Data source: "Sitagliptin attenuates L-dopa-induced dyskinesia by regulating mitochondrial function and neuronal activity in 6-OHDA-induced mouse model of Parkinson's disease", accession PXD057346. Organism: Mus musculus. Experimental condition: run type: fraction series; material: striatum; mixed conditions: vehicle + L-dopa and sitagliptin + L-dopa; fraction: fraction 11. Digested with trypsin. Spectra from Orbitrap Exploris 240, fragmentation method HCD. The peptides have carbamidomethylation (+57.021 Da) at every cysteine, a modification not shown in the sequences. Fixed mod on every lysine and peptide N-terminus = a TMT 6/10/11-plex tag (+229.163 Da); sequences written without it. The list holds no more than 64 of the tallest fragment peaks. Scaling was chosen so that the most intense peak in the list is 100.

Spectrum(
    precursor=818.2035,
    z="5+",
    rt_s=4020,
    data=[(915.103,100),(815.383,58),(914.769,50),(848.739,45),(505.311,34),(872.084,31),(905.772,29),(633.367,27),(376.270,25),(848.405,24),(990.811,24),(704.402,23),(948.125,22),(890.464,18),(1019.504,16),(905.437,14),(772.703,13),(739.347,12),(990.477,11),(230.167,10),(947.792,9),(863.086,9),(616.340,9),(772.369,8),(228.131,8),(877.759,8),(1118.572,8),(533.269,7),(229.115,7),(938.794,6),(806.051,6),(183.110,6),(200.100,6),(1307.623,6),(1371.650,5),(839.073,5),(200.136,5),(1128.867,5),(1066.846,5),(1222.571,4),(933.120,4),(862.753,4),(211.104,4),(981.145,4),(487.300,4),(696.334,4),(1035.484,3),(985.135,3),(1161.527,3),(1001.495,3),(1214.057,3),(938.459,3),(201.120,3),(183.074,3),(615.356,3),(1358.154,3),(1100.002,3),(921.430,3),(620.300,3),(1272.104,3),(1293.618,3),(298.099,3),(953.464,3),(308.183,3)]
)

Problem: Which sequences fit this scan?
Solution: STDEQLEEQRRQEVEEVEVAQVQVEADAQEK
Probability correct: 0.99
Also possible: none

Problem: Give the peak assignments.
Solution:
int. AQ 200.10
int. QV-CO 200.14
int. EV-CO 201.12
int. EV-H2O 211.10
int. QV 228.13
int. EV 229.12
whole tag 230.17
y3-H2O++ 308.18
y1 376.27
y2-H2O 487.30
y2 505.31
b3 533.27
y3-H2O 615.36
y3-NH3 616.34
b13+++ 620.30
y3 633.37
b15+++ 696.33
y4 704.40
b16+++ 739.35
b17+++ 772.37
b17+++ M+1 772.70
b18+++ 815.38
b19+++ 848.41
b19+++ M+1 848.74
b20+++ 872.08
y6 890.46
b21+++ 914.77
b21+++ M+1 915.10
b13-NH3++ 921.43
b22+++ 947.79
b22+++ M+1 948.13
b23+++ 990.48
b23+++ M+1 990.81
y7-H2O 1001.50
y7 1019.50
b15-NH3++ 1035.48
b16-NH3++ 1100.00
y8 1118.57
b8 1161.53
b18-NH3++ 1214.06
b18++ 1222.57
b19++ 1272.10
b20++ 1307.62
b21++ 1371.65

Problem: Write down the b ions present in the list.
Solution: b3, b8, b13, b15, b16, b17, b18, b19, b20, b21, b22 and b23.

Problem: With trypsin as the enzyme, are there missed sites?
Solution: Number missed: 2, directly after R10 and R11.

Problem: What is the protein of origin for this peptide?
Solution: Potassium channel tetramerisation domain containing 17 (Kctd17, E0CYQ0), residues 205 to 235.